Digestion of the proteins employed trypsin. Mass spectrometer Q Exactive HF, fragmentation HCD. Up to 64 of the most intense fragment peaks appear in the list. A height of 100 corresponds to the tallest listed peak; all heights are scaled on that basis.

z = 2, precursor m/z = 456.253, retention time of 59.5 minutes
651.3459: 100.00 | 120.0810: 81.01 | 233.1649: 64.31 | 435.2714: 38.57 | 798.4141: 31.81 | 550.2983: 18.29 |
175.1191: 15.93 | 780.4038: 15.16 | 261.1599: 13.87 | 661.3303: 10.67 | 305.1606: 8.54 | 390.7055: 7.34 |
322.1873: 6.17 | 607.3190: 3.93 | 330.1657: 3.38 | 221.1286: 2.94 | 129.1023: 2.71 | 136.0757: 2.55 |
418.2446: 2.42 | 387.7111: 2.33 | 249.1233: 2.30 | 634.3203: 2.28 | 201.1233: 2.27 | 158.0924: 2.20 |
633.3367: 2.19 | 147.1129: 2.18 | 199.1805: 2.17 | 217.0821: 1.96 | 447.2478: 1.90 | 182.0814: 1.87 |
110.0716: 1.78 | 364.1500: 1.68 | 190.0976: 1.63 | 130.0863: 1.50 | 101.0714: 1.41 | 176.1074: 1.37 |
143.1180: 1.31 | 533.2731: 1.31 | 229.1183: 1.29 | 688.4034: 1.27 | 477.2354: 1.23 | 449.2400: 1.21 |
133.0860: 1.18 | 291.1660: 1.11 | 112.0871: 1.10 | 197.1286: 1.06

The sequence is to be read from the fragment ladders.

A neutral mass of 910.491 Da follows from the precursor at m/z 456.253 with charge 2+.

From a start of water plus a proton (19.018), the y ions read from the C-terminal end:
y1 175.1191: +156.1013 = R
y2 322.1873: +147.0682 = F
y3 435.2714: +113.0841 = L/I
y4 550.2983: +115.0269 = D
y5 651.3459: +101.0476 = T
y6 798.4141: +147.0682 = F
Final y -> MH+: 113.08 = L/I

b ions in order from the N-terminus, measured from a proton (1.007):
b2 261.1599: +260.1526 = a gap that fits F + L/I (order open)
b4 477.2354: +216.0755 = a gap that fits D + T, or E + S (order open)
What remains between the final b ion and the whole peptide (MH+, less water)? 416.25 = a stretch of undetermined residues

The matched peptide reads LFTDIFR and has a calculated mass of 910.491 Da. The mass differences alone cannot distinguish L from I.

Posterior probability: 0.99
Matched peaks:
y1 175.12
y2 322.19
y3 435.27
y4 550.30
y5 651.35
y6 798.41
b2 261.16
b4 477.24
y1-NH3 158.09
y2-NH3 305.16
y3-NH3 418.24
y4-NH3 533.27
y5-H2O 633.34
y5-NH3 634.32
y6-H2O 780.40
y6-H2O 2+ 390.71
a2 233.16
a4 449.24
p-H2O 2+ 447.25
internal DI-CO 201.12
internal TD 217.08
internal FT-CO 221.13
internal DI 229.12
internal FT 249.12
internal TDI 330.17
internal FTD 364.15
immonium R-NH3 112.09
immonium F 120.08